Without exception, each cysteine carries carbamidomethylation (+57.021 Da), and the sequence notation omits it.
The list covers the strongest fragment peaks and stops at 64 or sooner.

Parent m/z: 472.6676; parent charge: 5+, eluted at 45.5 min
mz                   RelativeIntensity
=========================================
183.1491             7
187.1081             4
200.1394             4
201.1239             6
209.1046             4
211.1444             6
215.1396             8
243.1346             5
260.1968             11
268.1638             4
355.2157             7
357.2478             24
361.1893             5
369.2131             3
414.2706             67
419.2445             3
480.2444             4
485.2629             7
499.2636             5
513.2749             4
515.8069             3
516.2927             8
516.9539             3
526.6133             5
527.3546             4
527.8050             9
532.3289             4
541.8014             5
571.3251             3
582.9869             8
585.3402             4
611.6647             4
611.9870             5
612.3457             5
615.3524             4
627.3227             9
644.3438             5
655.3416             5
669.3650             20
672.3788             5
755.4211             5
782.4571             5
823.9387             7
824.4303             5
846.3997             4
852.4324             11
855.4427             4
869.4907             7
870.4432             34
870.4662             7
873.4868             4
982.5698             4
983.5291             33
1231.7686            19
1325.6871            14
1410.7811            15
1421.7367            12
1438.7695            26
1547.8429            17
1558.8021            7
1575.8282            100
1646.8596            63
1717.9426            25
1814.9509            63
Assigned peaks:
1575.8282 → b13
414.2706 → y4
1646.8596 → b14
1814.9509 → b16-H2O
870.4432 → b7
983.5291 → b8
1438.7695 → b12
357.2478 → y3
1410.7811 → a12
1325.6871 → b11
1421.7367 → b12-NH3
260.1968 → y2
852.4324 → b7-H2O
627.3227 → b5
183.1491 → internal PL-CO
1558.8021 → b13-NH3
823.9387 → b14²⁺
201.1239 → internal SI
211.1444 → internal PL
755.4211 → b6
541.8014 → b9²⁺
527.3546 → y5
513.2749 → b4
187.1081 → internal VS
611.6647 → b16³⁺
209.1046 → internal HA
268.1638 → internal IGP
369.2131 → b6-H2O²⁺
Leading candidate: LRENNKDLVENIHAVSIGPLK
Posterior probability: 99%
Modifications: none
Formula: C103H175N31O32
Precursor mass error: -0.1 ppm
Bonds covered: 14 of 20
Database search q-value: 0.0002
Protein match: Probable electron transfer flavoprotein subunit beta (CAALFM_CR09510CA, A0A1D8PTZ6)
Position in protein: 53-73

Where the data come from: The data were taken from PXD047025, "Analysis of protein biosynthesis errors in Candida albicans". The sample was obtained from Candida albicans. Recorded for this sample: strain: T0; genotype: wild type; material: cells; medium: YPD; time: exponential phase (OD 1.0-1.5). Peptides were produced with trypsin as the protease. Spectrometer: Q Exactive.